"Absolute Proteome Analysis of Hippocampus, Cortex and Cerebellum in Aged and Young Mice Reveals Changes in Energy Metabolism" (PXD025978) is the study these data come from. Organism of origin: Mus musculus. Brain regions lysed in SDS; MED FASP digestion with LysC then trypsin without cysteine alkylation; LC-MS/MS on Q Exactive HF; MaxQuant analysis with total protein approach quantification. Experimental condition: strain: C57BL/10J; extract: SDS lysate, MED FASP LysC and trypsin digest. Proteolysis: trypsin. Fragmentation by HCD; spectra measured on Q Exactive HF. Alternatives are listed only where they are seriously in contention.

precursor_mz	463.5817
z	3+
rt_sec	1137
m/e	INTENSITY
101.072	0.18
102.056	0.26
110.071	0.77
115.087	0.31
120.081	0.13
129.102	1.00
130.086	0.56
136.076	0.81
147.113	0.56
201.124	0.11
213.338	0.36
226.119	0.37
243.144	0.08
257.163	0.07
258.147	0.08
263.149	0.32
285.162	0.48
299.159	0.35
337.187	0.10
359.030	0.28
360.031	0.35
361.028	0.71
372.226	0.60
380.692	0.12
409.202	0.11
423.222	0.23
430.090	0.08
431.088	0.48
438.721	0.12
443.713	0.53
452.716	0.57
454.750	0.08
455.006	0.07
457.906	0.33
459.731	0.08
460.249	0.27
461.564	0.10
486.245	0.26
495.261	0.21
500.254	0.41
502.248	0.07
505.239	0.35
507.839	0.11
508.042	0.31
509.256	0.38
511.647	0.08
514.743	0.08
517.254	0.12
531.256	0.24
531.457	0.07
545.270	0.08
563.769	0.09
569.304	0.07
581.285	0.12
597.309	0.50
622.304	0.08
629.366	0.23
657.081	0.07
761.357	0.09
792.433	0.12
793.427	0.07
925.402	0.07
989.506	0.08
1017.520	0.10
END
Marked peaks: immonium Q 101.072, immonium H 110.071, y1-18 129.102, y1-17 130.086, immonium Y 136.076, y1 147.113, int. SL 201.124, int. PQ 226.119, y2-18 257.163, y2-17 258.147, b5(2+) 299.159, y3 372.226, b6(2+) 380.692, b7(2+) 409.202, b8-18(2+) 443.713, b8(2+) 452.716, precursor-17(3+) 457.906, b4 460.249, b9-18(2+) 500.254, b9(2+) 509.256, b5 597.309, y6 629.366, y7 792.433, b9 1017.520
Assignment: TRTTHYGSLPQK (high, 99%)
Modified residues: none
Chemical formula: C60H97N19O19
Theoretical neutral mass: 1387.7208 Da
Mass error: +1.8 ppm
Explained intensity: 55%
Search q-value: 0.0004
Source protein: Myelin basic protein (Mbp, P04370)
Taxon: Mus musculus
Order taken from the database: T1-T4, P10-Q11